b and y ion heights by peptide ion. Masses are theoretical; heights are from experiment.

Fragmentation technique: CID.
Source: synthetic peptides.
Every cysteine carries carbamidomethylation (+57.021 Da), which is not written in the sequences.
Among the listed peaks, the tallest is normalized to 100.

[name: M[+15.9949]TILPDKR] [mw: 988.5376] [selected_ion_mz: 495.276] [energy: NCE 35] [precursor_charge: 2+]
#m/z,Relative,Ion
175.119,8,y1
249.090,17,b2
303.214,100,y2
314.692,1,y5++
362.174,21,b3
371.235,2,y6++
418.241,1,y3
421.758,1,y7++
475.258,28,b4
515.294,28,y4
628.378,27,y5
687.338,33,b6
741.462,17,y6
842.509,3,y7

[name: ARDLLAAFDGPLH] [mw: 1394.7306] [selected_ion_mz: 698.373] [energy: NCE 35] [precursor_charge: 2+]
#m/z,Relative,Ion
228.146,1,b2
269.161,2,y2
343.172,5,b3
366.214,4,y3
423.235,53,y4
456.257,4,b4
470.748,1,y9++
515.769,1,b10++
527.290,1,y10++
538.262,10,y5
564.296,3,b11++
569.341,11,b5
584.803,11,y11++
620.838,4,b12++
640.378,40,b6
662.854,5,y12++
685.330,9,y6
711.415,12,b7
756.367,10,y7
827.405,9,y8
858.483,14,b8
940.489,3,y9
973.510,100,b9
1030.532,13,b10
1053.573,4,y10
1127.584,1,b11
1168.600,3,y11
1240.668,55,b12

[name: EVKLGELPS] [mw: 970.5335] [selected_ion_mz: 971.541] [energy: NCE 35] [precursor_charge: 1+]
#m/z,Relative,Ion
316.187,2,y3
357.213,3,b3
470.297,10,b4
527.319,5,b5
615.335,8,y6
656.361,19,b6
743.430,39,y7
769.445,100,b7
842.498,15,y8
866.498,16,b8

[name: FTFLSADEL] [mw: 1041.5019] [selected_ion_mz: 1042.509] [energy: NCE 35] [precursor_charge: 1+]
#m/z,Relative,Ion
396.192,2,b3
447.209,3,y4
509.276,8,b4
534.241,16,y5
596.308,8,b5
647.325,15,y6
667.345,18,b6
782.372,47,b7
794.393,26,y7
895.441,4,y8
911.415,100,b8